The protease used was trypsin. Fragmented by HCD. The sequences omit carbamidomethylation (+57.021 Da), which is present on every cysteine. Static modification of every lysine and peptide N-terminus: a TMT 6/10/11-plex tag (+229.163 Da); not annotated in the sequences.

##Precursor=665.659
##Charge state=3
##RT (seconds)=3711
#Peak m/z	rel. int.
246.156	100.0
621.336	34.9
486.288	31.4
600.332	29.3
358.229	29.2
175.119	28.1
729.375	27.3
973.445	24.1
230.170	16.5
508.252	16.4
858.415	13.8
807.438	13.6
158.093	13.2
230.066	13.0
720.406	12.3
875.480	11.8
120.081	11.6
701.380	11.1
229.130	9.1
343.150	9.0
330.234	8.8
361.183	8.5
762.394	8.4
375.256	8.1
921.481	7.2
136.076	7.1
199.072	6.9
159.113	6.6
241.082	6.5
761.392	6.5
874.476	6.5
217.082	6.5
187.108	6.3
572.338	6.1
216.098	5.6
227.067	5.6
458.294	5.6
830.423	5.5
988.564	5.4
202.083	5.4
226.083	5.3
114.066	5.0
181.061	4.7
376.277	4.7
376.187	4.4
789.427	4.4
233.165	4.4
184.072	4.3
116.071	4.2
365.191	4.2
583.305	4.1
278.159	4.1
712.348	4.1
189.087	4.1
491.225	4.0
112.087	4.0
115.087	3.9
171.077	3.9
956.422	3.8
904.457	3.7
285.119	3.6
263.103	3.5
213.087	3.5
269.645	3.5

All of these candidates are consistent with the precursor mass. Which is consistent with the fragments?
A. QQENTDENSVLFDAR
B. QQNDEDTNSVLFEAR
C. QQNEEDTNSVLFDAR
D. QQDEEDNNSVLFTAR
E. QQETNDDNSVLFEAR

QQNEEDTNSVLFDAR, listed as C. How many b and y ions match? 12 for A, 5 for B, 14 for C, 4 for D and 5 for E.

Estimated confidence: very high
Explained peaks: 246.156 -> y2 | 621.336 -> y5 | 486.288 -> b2 | 600.332 -> b3 | 358.229 -> b1 | 175.119 -> y1 | 729.375 -> b4 | 973.445 -> b6 | 230.170 -> cleaved tag | 508.252 -> y4 | 858.415 -> b5 | 807.438 -> y7 | 158.093 -> y1-NH3 | 720.406 -> y6 | 120.081 -> immonium F | 701.380 -> a4 | 229.130 -> y2-NH3 | 330.234 -> a1 | 361.183 -> y3 | 921.481 -> y8 | 199.072 -> int DT-H2O | 159.113 -> int SV-CO | 217.082 -> int DT | 187.108 -> int SV | 572.338 -> a3 | 216.098 -> int TN | 458.294 -> a2 | 830.423 -> a5 | 202.083 -> int NS | 376.187 -> int LFD | 789.427 -> y7-H2O | 184.072 -> int NS-H2O | 583.305 -> b3-NH3 | 712.348 -> b4-NH3 | 189.087 -> int DT-CO | 491.225 -> y4-NH3 | 112.087 -> immonium R-NH3 | 956.422 -> b6-NH3 | 904.457 -> y8-NH3 | 263.103 -> int FD